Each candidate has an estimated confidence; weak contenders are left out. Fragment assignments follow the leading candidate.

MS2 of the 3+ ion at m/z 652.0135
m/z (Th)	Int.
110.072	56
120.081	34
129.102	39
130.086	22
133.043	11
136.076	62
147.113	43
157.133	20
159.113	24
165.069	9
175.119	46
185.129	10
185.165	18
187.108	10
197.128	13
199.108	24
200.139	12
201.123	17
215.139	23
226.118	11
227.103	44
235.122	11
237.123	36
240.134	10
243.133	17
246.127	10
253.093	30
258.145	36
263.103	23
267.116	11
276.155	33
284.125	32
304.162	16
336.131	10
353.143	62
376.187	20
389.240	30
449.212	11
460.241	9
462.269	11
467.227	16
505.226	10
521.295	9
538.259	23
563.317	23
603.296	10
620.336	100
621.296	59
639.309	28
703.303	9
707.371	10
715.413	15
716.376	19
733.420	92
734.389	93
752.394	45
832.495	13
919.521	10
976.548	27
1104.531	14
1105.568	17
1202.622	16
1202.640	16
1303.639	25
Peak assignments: immonium H 110.072 | int LA-CO 157.133 | int SV-CO 159.113 | y1 175.119 | int LA 185.129 | int SV 187.108 | int TL-H2O 197.128 | int PE-CO 199.108 | int SL 201.123 | int TL 215.139 | int PE 227.103 | b2 253.093 | int PEG 284.125 | b3-H2O 336.131 | b4-H2O 449.212 | y4 462.269 | b4 467.227 | b5 538.259 | y5 563.317 | y6 620.336 | b6-H2O 621.296 | b6 639.309 | y7-H2O 715.413 | y7 733.420 | b7-H2O 734.389 | b7 752.394 | y8 832.495 | y9 919.521 | y10 976.548 | b11-H2O 1104.531 | y12 1202.640
Top hit: DHTLATLPEGSVIGTSSLR
Confidence: high, 99%
Chemical formula: C83H140N24O30
Calculated monoisotopic mass: 1953.0167 Da
Mass error: +1.0 ppm
Intensity explained: 57%
Bonds covered: 13 of 18
Precursor neutral mass: 1953.019 Da
Stretches of unproven order: D1-H2, T3-L4, P8-E9, S16-L18

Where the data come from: The study covers Spodoptera frugiperda and Trichoplusia ni. Sample conditions: strain: Sf21; material: cells; extract: tryptic peptides, high pH reversed-phase prefractionated; method: MaxQuant Andromeda peak list, HCD FTMS. Digestion of the proteins employed trypsin. Charge deconvolution was applied to those fragments whose charge was readable.